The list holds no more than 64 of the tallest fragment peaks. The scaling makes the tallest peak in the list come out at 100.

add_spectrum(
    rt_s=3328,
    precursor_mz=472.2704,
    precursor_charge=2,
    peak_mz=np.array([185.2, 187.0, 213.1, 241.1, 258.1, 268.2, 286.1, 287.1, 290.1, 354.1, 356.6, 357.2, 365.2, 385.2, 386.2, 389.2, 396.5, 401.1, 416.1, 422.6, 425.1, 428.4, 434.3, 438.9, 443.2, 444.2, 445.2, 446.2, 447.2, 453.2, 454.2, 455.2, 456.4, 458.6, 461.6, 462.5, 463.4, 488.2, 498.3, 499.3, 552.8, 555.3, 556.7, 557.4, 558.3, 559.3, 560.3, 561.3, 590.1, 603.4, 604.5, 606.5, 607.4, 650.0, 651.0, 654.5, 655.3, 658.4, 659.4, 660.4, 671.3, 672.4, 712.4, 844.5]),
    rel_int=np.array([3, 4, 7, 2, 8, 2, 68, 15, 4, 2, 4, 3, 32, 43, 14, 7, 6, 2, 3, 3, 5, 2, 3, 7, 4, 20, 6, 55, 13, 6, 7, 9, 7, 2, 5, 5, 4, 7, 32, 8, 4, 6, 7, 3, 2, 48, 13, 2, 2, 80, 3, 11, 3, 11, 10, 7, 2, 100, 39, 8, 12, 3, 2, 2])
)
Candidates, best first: {"VWVLGVDR": 0.50, "VWVIGVDR": 0.50}
I/L variants: identical fragment masses.
Neutral mass: 942.526 Da
Interpreted peaks for the leading candidate: {"y2": 290.1, "y3": 389.2, "y4": 446.2, "y5": 559.3, "y6": 658.4, "y7": 844.5, "b2": 286.1, "b3": 385.2, "b4": 498.3, "b5": 555.3, "b6": 654.5, "b2-18": 268.2, "a2": 258.1, "a3": 357.2, "b3 iso1": 386.2, "y4 iso1": 447.2, "b4 iso1": 499.3, "y5 iso1": 560.3, "b6 iso1": 655.3, "y6 iso1": 659.4}

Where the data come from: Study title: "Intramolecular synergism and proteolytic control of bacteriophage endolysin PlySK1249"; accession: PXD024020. Organisms in this study: Streptococcus agalactiae FSL S3-026 and Streptococcus dysgalactiae subsp. equisimilis SK1249. Proteins were proteolysed with trypsin. Fragment m/z values are accurate only to about 0.5.